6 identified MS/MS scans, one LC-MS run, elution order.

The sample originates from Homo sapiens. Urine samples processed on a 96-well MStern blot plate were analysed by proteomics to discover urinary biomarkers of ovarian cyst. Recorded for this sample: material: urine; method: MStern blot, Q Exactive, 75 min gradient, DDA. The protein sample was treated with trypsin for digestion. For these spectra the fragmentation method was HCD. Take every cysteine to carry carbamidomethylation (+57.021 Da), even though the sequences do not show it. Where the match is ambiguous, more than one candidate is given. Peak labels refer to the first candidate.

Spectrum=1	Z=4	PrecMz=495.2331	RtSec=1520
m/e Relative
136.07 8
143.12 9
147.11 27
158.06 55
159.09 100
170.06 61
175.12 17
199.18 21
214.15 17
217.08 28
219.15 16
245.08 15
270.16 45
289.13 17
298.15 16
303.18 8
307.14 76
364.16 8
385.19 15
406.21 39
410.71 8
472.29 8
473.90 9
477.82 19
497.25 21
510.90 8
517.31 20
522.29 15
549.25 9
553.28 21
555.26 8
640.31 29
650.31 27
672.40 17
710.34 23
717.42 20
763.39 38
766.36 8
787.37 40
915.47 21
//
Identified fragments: 147.11 y1, 307.14 y2, 406.21 y3, 553.28 y4, 640.31 y5, 787.37 y6, 915.47 y7, 522.29 y8²⁺, 710.34 y11²⁺, 473.90 y11³⁺, 555.26 y13³⁺, 289.13 y2-H2O, 385.19 y6-H2O²⁺, 766.36 y12-NH3²⁺, 298.15 b2-NH3, 217.08 int(ES), 245.08 int(DE), 159.09 immonium W
Candidate sequences: {"WKDESCEKKFSFVCK": "90%"}
Bond coverage: 10 of 14
Protein: Lithostathine-1-beta (REG1B, P48304)

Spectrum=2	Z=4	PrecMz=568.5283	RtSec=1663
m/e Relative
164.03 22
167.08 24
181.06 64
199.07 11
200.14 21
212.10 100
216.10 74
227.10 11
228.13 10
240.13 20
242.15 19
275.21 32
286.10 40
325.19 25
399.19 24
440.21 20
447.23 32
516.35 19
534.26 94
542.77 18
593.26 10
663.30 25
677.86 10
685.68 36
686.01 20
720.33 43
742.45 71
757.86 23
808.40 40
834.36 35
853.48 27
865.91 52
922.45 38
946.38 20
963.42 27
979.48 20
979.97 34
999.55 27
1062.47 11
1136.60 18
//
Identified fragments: 275.21 y2, 516.35 y4, 742.45 y6, 999.55 y8, 1136.60 y9, 677.86 y11²⁺, 757.86 y12²⁺, 808.40 y13²⁺, 865.91 y14²⁺, 922.45 y15²⁺, 979.48 y16²⁺, 685.68 y17³⁺, 216.10 b2, 853.48 y7-NH3, 199.07 b2-NH3, 325.19 int(PNL), 440.21 int(PNLD), 979.97 y16²⁺ iso1
Candidate sequences: {"SQPNLDTCAFHEQPELQKK isolated at M+1": "90%"}
Bond coverage: 12 of 18

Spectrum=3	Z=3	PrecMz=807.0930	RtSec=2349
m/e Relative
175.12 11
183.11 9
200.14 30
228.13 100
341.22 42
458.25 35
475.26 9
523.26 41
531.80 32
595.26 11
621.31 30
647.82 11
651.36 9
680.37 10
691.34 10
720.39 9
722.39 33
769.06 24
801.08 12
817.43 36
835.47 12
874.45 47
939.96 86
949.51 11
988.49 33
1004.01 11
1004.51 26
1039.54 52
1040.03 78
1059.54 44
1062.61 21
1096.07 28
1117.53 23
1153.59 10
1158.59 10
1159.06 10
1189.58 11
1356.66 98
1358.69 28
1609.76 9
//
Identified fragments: 175.12 y1, 458.25 y3, 621.31 y4, 720.39 y5, 817.43 y6, 874.45 y7, 988.49 y8, 1059.54 y9, 1356.66 y12, 939.96 y17²⁺, 1004.01 y18²⁺, 1039.54 y19²⁺, 1096.07 y20²⁺, 769.06 y21³⁺, 228.13 b2, 341.22 b3, 1062.61 b10, 531.80 b10²⁺, 680.37 b13²⁺, 200.14 a2, 801.08 p-NH3³⁺, 523.26 int(PRPGD), 1004.51 y18²⁺ iso1, 1040.03 y19²⁺ iso1
Candidate sequences: {"INLAKPRPGDPAEANGPVYPWR isolated at M+1": "90%"}
Bond coverage: 14 of 21
Protein: Cartilage intermediate layer protein 2 (CILP2, Q8IUL8)

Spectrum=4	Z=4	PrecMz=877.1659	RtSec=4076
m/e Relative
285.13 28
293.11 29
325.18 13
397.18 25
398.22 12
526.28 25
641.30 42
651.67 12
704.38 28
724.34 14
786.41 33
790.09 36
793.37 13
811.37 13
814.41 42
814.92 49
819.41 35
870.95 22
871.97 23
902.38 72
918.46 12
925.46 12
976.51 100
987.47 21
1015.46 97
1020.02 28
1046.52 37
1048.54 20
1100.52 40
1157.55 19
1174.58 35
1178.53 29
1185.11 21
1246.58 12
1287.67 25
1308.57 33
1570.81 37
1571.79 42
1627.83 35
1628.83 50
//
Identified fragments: 704.38 y5, 819.41 y6, 918.46 y7, 1046.52 y8, 1174.58 y9, 1287.67 y10, 1570.81 y12, 1627.83 y13, 814.41 y13²⁺, 870.95 y14²⁺, 976.51 y16²⁺, 1020.02 y17²⁺, 285.13 b2, 398.22 b3, 526.28 b4, 641.30 b5, 902.38 b7, 1015.46 b8, 1178.53 b9, 1157.55 y9-NH3, 724.34 b6-H2O, 987.47 a8, 293.11 int(YE), 325.18 int(PNL), 814.92 y13²⁺ iso1, 1628.83 y13 iso1
Candidate sequences: {"HFIQDTCLYECSPNLGPWIQQVDQSWRK": "99%"}
Bond coverage: 18 of 27
Protein: Folate receptor alpha (FOLR1, P15328)

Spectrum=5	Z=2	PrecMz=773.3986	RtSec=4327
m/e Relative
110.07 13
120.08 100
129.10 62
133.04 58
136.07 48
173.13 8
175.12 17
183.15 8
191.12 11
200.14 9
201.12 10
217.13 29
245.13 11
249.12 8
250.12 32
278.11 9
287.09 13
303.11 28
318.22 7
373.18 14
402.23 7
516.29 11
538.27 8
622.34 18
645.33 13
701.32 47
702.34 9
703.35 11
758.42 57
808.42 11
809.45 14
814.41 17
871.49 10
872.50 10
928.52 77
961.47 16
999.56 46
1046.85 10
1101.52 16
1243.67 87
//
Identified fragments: 175.12 y1, 516.29 y5, 645.33 y6, 758.42 y7, 871.49 y8, 928.52 y9, 999.56 y10, 1243.67 y12, 622.34 y12²⁺, 303.11 b2, 217.13 int(PF-CO), 245.13 int(PF), 373.18 int(PFAG), 120.08 immonium F, 133.04 immonium C(cam), 872.50 y8 iso1
Candidate sequences: {"(carb)-VCPFAGILENGAVR": "99%"}
Bond coverage: 8 of 13
Protein: Beta-2-glycoprotein 1 (APOH, P02749)

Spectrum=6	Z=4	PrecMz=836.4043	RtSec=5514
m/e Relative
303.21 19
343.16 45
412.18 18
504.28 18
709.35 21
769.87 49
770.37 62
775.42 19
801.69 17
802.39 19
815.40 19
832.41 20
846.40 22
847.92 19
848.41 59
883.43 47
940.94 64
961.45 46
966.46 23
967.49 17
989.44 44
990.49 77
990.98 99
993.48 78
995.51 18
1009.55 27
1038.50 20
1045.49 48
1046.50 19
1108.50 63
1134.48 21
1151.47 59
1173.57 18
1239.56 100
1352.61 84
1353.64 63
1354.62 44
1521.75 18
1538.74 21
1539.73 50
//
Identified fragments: 303.21 y2, 709.35 y5, 846.40 y6, 993.48 y7, 1108.50 y8, 1239.56 y9, 1352.61 y10, 1538.74 y12, 769.87 y12²⁺, 847.92 y14²⁺, 883.43 y15²⁺, 940.94 y16²⁺, 990.49 y17²⁺, 1151.47 b10, 343.16 int(VDAG), 770.37 y12²⁺ iso1
Candidate sequences: {"IDTEGTNYEQLVVDAGVSVIMDFHYNEKR": "90%"}
Bond coverage: 13 of 28
Protein: Pro-epidermal growth factor (EGF, P01133)